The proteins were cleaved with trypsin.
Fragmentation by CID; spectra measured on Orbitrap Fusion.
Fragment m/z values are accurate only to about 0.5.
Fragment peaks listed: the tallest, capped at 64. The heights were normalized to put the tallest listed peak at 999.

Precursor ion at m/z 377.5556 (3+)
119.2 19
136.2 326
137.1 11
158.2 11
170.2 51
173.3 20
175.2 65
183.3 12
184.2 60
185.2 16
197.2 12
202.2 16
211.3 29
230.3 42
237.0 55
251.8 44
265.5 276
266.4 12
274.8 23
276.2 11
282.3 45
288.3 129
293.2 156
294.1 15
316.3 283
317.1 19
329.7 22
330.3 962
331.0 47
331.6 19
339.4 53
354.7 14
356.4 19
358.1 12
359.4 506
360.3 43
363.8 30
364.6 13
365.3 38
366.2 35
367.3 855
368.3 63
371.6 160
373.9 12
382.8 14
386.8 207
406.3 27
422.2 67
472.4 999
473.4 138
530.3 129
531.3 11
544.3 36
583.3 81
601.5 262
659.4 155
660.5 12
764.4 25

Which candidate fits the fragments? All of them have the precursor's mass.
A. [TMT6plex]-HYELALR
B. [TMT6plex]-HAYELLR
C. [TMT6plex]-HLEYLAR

Final answer: A, [TMT6plex]-HYELALR.

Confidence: secure, 99%
Assigned peaks: 136.2 = Imm-Y; 175.2 = y1; 184.2 = b1^2; 237.0 = y4^2; 288.3 = y2; 330.3 = b3^2; 339.4 = a1; 359.4 = y3; 360.3 = y3+i; 367.3 = b1; 368.3 = b1+i; 371.6 = precursor-H2O^3; 386.8 = b4^2; 422.2 = b5^2; 472.4 = y4; 473.4 = y4+i; 530.3 = b2; 531.3 = b2+i; 601.5 = y5; 659.4 = b3; 660.5 = b3+i; 764.4 = y6